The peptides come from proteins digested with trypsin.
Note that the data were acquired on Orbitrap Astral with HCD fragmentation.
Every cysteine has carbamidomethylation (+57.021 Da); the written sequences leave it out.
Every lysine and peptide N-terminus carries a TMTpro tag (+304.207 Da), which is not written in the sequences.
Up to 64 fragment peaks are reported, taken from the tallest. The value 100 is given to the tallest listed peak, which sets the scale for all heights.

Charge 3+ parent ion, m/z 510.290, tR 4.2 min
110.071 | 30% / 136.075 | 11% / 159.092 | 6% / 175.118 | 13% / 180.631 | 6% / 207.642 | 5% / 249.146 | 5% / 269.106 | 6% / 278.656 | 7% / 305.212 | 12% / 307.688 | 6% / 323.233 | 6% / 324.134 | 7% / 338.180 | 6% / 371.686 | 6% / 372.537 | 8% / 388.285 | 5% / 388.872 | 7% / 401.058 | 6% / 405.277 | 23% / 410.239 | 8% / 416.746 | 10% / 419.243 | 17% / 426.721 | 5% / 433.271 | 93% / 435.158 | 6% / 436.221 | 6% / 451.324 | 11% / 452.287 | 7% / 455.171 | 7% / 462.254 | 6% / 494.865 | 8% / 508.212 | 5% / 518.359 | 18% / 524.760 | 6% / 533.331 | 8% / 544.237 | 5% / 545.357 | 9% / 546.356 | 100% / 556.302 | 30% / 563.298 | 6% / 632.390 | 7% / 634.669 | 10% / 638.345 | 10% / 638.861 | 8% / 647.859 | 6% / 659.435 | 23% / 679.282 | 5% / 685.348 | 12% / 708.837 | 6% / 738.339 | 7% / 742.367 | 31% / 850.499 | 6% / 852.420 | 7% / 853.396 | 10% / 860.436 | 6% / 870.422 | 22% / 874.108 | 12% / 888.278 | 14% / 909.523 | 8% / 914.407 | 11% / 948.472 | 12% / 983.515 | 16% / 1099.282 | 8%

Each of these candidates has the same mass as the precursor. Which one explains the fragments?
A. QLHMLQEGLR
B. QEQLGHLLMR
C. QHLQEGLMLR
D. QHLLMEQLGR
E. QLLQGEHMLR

Select E (QLLQGEHMLR). b and y ions matched in the spectrum: 4 for A, 3 for B, 3 for C, 2 for D and 12 for E.

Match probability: 0.99
Peak annotations:
175.118 y1
419.243 y3
556.302 y4
278.656 y4(2+)
685.348 y5
742.367 y6
371.686 y6(2+)
870.422 y7
983.515 y8
433.271 b1
546.356 b2
659.435 b3
852.420 y7-18
853.396 y7-17
405.277 a1
518.359 a2
269.106 internal HM
455.171 internal GEHM
110.071 imm. H
305.212 tag ion